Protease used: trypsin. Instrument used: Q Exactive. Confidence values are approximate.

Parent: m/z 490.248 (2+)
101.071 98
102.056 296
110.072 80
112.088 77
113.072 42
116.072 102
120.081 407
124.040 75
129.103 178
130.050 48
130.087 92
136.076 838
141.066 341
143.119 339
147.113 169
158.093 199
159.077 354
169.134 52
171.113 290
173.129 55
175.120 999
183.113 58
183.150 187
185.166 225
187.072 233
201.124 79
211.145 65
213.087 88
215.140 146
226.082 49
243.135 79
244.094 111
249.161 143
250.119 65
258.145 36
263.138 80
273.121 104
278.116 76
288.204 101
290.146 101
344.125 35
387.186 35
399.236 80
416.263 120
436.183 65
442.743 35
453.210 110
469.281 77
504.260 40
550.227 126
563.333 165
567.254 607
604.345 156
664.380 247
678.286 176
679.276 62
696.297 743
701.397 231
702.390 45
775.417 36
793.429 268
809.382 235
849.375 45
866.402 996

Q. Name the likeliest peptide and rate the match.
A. LGLENYDR
Estimated confidence: very high, 99%
Not ruled out: none close

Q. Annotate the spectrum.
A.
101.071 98 unknown
102.056 296 E immonium
110.072 80 unknown
112.088 77 R-NH3 immonium
113.072 42 unknown
116.072 102 unknown
120.081 407 unknown
124.040 75 unknown
129.103 178 unknown
130.050 48 unknown
130.087 92 unknown
136.076 838 Y immonium
141.066 341 unknown
143.119 339 a2
147.113 169 unknown
158.093 199 y1-NH3
159.077 354 unknown
169.134 52 unknown
171.113 290 b2
173.129 55 unknown
175.120 999 y1
183.113 58 unknown
183.150 187 unknown
185.166 225 unknown
187.072 233 unknown
201.124 79 unknown
211.145 65 unknown
213.087 88 unknown
215.140 146 internal LE-CO
226.082 49 internal EN-H2O
243.135 79 internal LE
244.094 111 internal EN
249.161 143 unknown
250.119 65 internal NY-CO
258.145 36 unknown
263.138 80 unknown
273.121 104 y2-NH3
278.116 76 internal NY
288.204 101 unknown
290.146 101 y2
344.125 35 unknown
387.186 35 unknown
399.236 80 unknown
416.263 120 unknown
436.183 65 y3-NH3
442.743 35 unknown
453.210 110 y3
469.281 77 unknown
504.260 40 unknown
550.227 126 y4-NH3
563.333 165 unknown
567.254 607 y4
604.345 156 unknown
664.380 247 unknown
678.286 176 y5-H2O
679.276 62 y5-NH3
696.297 743 y5
701.397 231 unknown
702.390 45 unknown
775.417 36 unknown
793.429 268 unknown
809.382 235 y6
849.375 45 y7-NH3
866.402 996 y7

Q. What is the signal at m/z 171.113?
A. Peak at m/z 171.113, assigned b2: the first 2 residues (LG), charge 1+.

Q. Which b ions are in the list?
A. b2.